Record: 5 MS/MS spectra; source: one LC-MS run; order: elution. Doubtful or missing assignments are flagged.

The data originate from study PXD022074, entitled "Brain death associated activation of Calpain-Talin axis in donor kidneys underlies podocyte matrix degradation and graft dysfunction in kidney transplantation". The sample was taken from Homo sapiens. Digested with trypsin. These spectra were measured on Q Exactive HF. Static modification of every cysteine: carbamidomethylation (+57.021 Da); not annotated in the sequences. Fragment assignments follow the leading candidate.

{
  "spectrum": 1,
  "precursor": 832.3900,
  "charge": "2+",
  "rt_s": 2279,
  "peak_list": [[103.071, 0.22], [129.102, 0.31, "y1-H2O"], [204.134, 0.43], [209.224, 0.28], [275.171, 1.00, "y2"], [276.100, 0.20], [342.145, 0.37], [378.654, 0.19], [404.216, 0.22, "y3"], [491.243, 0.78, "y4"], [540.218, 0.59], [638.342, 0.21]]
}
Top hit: SPEKKATEDEGSEQK isolated at M+1
P(correct): 0.40
Other candidates: nothing close

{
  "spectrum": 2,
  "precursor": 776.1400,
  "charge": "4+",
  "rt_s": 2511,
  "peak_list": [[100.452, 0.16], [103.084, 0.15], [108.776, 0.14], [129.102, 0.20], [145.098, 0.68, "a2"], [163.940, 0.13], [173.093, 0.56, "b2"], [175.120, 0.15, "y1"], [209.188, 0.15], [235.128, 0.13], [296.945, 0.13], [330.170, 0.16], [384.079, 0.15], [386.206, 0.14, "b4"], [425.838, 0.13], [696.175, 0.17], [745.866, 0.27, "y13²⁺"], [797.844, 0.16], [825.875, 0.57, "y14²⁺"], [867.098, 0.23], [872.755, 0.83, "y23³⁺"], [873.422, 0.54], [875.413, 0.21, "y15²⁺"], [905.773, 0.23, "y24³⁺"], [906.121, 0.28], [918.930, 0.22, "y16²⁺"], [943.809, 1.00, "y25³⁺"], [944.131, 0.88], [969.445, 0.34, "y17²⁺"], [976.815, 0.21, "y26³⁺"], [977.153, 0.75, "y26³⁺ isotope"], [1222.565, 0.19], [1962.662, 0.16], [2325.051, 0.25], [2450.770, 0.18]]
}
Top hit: TAVNVPRQPTVTSVCSETSQELAEGQRR isolated at M+1
P(correct): 0.75
Other candidates: TAVNVPRQ(deam)PTVTSVCSETSQELAEGQRR (prob. 0.10)
A deamidated peptide is hard to tell from a heavier isotope of the unmodified one.

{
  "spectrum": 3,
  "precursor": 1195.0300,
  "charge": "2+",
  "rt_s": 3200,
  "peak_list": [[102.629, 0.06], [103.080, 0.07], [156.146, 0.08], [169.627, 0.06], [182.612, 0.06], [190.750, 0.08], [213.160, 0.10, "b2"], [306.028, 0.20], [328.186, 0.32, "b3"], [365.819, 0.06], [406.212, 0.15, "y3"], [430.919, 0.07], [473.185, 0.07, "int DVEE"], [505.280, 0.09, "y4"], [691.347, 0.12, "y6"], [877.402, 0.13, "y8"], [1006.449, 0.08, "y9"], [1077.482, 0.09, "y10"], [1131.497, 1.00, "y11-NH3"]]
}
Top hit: LVDVEEM(ox)NYMAAEGEGEVCVK isolated at M+1
P(correct): 0.50
Other candidates: LVDVEEMNYM(ox)AAEGEGEVCVK isolated at M+1 (prob. 0.40)
Localization is not certain.
From protein: Long-chain-fatty-acid--CoA ligase 1 (ACSL1, P33121)

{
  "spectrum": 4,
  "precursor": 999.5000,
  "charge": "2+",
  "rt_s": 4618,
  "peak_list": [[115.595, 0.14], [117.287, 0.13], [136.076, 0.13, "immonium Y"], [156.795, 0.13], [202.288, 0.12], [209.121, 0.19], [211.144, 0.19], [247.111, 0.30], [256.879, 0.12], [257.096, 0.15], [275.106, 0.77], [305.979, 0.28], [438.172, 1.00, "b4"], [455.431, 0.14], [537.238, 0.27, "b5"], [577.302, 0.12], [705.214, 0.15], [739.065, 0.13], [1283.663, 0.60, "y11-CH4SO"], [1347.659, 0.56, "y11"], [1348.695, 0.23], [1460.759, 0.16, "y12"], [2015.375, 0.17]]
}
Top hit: NAHDVLFSM(ox)YAELKSQK isolated at M+1
P(correct): 0.60
Other candidates: nothing close

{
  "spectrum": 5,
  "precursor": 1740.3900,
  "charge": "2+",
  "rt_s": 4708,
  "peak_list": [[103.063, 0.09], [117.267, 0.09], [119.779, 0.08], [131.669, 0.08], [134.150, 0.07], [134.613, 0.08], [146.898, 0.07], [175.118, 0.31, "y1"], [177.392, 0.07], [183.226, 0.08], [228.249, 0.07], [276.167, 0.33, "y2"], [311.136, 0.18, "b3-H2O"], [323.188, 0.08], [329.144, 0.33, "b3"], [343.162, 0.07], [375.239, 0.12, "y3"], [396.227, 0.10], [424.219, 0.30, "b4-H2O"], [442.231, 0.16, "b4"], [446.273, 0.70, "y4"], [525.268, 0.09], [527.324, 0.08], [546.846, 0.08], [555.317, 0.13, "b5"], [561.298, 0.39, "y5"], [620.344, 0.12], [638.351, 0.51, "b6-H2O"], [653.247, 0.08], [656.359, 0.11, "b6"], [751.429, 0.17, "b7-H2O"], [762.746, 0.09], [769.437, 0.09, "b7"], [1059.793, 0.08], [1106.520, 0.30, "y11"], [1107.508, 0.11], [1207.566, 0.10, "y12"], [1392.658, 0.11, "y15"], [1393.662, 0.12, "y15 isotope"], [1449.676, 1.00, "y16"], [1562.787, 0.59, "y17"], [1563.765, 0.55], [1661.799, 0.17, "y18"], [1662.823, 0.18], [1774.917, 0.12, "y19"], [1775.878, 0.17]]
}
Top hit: EAQLLTLQNTSEFDILVIGGGATGSGCALDAVTR isolated at M+2
P(correct): 0.90
Other candidates: EAQLLTLQN(deam)TSEFDILVIGGGATGSGCALDAVTR isolated at M+1 (prob. 0.05)
A deamidated peptide is hard to tell from a heavier isotope of the unmodified one.
Mods: only the fixed ones | Intensity explained: 70% | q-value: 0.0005 | From protein: Glycerol-3-phosphate dehydrogenase, mitochondrial (GPD2, P43304)